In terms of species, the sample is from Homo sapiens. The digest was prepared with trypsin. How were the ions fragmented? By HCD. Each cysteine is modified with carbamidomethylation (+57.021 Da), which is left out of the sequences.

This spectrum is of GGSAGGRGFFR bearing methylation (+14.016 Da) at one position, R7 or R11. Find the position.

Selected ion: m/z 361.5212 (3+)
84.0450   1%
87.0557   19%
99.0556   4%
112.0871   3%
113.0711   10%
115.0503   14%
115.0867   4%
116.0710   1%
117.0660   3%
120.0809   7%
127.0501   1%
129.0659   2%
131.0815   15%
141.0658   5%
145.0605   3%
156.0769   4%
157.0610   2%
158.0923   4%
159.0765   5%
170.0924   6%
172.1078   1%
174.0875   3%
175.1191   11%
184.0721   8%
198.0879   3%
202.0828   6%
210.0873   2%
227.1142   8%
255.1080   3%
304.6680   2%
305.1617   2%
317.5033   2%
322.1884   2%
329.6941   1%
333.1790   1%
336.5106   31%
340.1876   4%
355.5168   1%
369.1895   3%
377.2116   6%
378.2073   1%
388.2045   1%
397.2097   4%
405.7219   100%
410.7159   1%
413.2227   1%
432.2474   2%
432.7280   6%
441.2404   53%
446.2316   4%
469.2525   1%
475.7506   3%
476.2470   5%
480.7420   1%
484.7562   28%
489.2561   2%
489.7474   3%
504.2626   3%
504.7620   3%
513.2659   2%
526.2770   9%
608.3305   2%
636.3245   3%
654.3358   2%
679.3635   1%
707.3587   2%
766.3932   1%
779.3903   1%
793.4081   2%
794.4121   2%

Compatible with y1 at 175.1191, y2 at 322.1884 and y4 at 526.2770: R7. Not compatible: R11. The modification sits at R7, so the peptide is GGSAGGR[+14.0157]GFFR.

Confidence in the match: very strong
Fragment annotation:
87.06 → a2
112.09 → immonium R-NH3
115.05 → b2
117.07 → internal-GS-CO
120.08 → immonium F
127.05 → internal-GS-H2O
129.07 → internal-AG
131.08 → internal-SA-CO
141.07 → internal-SA-H2O
145.06 → internal-GS
158.09 → y1-NH3
159.08 → internal-SA
174.09 → a3
175.12 → y1
184.07 → b3-H2O
202.08 → b3
255.11 → b4-H2O
305.16 → y2-NH3
322.19 → y2
340.19 → y5-NH3++
355.52 → prec-H2O+++
377.21 → y6++
397.21 → y7-NH3++
405.72 → y7++
432.73 → y8-NH3++
441.24 → y8++
469.25 → y3
475.75 → y9-H2O++
476.25 → y9-NH3++
484.76 → y9++
504.26 → y10-H2O++
504.76 → y10-H2O++ 13C
513.27 → y10++
526.28 → y4
679.36 → y5-NH3
793.41 → y7-NH3
794.41 → y7-NH3 13C